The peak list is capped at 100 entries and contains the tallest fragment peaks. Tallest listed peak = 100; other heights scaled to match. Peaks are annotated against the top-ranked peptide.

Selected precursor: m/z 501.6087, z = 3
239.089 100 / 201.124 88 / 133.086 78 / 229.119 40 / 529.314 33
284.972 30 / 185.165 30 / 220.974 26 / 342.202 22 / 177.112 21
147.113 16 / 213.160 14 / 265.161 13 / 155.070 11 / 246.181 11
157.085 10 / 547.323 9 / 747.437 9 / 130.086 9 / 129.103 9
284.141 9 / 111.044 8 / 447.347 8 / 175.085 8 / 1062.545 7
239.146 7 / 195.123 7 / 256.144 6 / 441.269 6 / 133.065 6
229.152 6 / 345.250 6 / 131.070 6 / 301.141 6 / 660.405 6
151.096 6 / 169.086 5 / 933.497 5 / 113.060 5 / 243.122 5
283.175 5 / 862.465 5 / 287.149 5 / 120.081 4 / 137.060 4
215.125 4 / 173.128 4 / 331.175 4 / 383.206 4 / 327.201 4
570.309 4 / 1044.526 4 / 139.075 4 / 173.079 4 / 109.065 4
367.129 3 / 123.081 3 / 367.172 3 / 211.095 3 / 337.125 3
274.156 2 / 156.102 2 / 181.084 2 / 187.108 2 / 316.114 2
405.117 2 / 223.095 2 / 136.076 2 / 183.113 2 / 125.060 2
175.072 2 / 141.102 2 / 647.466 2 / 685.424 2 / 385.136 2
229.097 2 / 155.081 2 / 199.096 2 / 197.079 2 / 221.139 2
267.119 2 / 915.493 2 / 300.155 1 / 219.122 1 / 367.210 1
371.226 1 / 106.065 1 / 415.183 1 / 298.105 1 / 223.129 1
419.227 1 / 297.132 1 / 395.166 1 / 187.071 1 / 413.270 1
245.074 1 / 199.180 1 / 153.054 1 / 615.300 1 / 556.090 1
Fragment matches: 147.113 [y1] | 246.181 [y2] | 345.250 [y3] | 173.128 [y3(2+)] | 547.323 [y4] | 660.405 [y5] | 747.437 [y6] | 862.465 [y7] | 933.497 [y8] | 1062.545 [y9] | 229.119 [b2] | 342.202 [b3] | 441.269 [b4] | 570.309 [b5] | 129.103 [y1-H2O] | 130.086 [y1-NH3] | 229.152 [y2-NH3] | 529.314 [y4-H2O] | 915.493 [y8-H2O] | 1044.526 [y9-H2O] | 201.124 [a2] | 298.105 [int. EAD-H2O] | 300.155 [int. VEA] | 316.114 [int. EAD] | 415.183 [int. VEAD]
Assignment: DILVEADSLW[Oxidation]VVK - 0.90
Mods: oxidation on W10 | Error: +1.0 ppm | Explained intensity: 36% | Backbone bonds with an ion: 11 of 12 | Source protein: Serine/threonine-protein kinase 38 (STK38, Q15208) | Position in protein: 139-151 | Taxon: Homo sapiens | Order not shown by the fragments: D1-I2

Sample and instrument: The material is from Homo sapiens. The protease used was trypsin. The spectra come from Q Exactive, and fragmentation was by HCD.